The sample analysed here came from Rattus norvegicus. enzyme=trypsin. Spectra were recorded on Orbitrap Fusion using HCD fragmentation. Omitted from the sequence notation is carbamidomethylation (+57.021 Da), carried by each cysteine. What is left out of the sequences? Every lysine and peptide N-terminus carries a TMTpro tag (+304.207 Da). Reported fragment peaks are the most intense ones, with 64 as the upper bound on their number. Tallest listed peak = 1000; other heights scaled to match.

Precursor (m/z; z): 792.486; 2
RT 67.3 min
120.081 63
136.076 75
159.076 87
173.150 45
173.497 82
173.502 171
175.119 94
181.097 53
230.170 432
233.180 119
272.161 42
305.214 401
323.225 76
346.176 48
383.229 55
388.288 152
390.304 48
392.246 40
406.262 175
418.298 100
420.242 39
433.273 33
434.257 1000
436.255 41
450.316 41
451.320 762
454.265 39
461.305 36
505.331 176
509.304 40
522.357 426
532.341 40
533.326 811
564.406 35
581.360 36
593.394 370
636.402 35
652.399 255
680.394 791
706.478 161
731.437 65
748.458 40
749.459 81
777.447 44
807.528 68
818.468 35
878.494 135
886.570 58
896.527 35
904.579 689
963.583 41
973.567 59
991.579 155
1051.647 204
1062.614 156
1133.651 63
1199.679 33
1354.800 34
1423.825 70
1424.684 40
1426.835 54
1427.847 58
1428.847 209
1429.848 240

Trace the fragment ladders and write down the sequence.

Converting the precursor at m/z 792.486 (2+) to neutral mass gives 1582.957 Da.

Reading from the C-terminal end, the y series starts at water plus a proton (19.018):
y1 451.320: +432.302 = K(+304.21)
y2 522.357: +71.037 = A
y3 593.394: +71.037 = A
y4 706.478: +113.084 = L/I
y5 807.528: +101.050 = T
y6 904.579: +97.051 = P
y7 1051.647: +147.068 = F
From the final y ion to the whole peptide (MH+): 532.32 = possibly D + L/I, or E + V, or M + P, after taking off the terminal +304.21 (order not shown)

The b series goes from the N-terminus, and its starting value is a proton (1.007):
b1 434.257: +433.250 = E with the terminal +304.21
b2 533.326: +99.069 = V
b3 680.394: +147.068 = F
b4 777.447: +97.053 = P
b5 878.494: +101.047 = T
b6 991.579: +113.085 = L/I
b7 1062.614: +71.035 = A
b8 1133.651: +71.037 = A
Last b ion to whole peptide (MH+, less water): 432.30 = K(+304.21)

The matching sequence is EVFPTLAAK, which has a calculated mass of 1582.958 Da. The steps do not tell L from I, so the letters chosen there are not shown by the ladders.

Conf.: 0.99
Assigned peaks: 451.320 = y1; 522.357 = y2; 593.394 = y3; 706.478 = y4; 807.528 = y5; 904.579 = y6; 1051.647 = y7; 434.257 = b1; 533.326 = b2; 680.394 = b3; 777.447 = b4; 878.494 = b5; 991.579 = b6; 1062.614 = b7; 1133.651 = b8; 886.570 = y6-H2O; 973.567 = b6-H2O; 406.262 = a1; 505.331 = a2; 652.399 = a3; 963.583 = a6; 346.176 = internal FPT; 383.229 = internal PTLA; 454.265 = internal PTLAA; 120.081 = immonium F; 305.214 = tag ion